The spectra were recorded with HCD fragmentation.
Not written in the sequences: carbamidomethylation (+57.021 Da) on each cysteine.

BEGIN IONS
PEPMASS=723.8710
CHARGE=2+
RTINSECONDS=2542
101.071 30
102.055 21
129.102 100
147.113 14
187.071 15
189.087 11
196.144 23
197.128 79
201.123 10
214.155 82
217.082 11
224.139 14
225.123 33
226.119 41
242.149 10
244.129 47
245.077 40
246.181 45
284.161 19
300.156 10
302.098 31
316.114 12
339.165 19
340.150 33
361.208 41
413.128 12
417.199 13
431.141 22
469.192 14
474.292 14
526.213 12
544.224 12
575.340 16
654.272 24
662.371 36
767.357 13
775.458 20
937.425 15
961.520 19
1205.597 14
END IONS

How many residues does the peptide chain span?
A total of 13 residues.

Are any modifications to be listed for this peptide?
No modification to report.

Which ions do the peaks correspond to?
101.071 a1, 102.055 immonium E, 187.071 int(EG), 189.087 int(ST), 201.123 int(IS), 214.155 a2, 217.082 int(DE-CO), 224.139 b2-H2O, 225.123 b2-NH3, 242.149 b2, 244.129 int(DK), 245.077 int(DE), 246.181 y2, 300.156 int(GEI), 302.098 int(DEG), 316.114 int(EGE), 339.165 b3-H2O, 340.150 b3-NH3, 361.208 y3, 417.199 int(STID), 431.141 int(DEGE), 469.192 b4-NH3, 474.292 y4, 526.213 b5-NH3, 575.340 y5, 654.272 b6-H2O, 662.371 y6, 767.357 b7-H2O, 775.458 y7, 961.520 y9, 1205.597 y11

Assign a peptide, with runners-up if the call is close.
QLDEGEISTIDKV
Probability correct: 99%
Next best: none in contention

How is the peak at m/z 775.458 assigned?
The peak at m/z 775.458 comes from y7, that is, the last 7 residues (ISTIDKV), charge 1+.

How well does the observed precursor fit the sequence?
Theoretical m/z = 723.8698, thus error = +1.7 ppm.

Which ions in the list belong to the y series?
y2, y3, y4, y5, y6, y7, y9 and y11.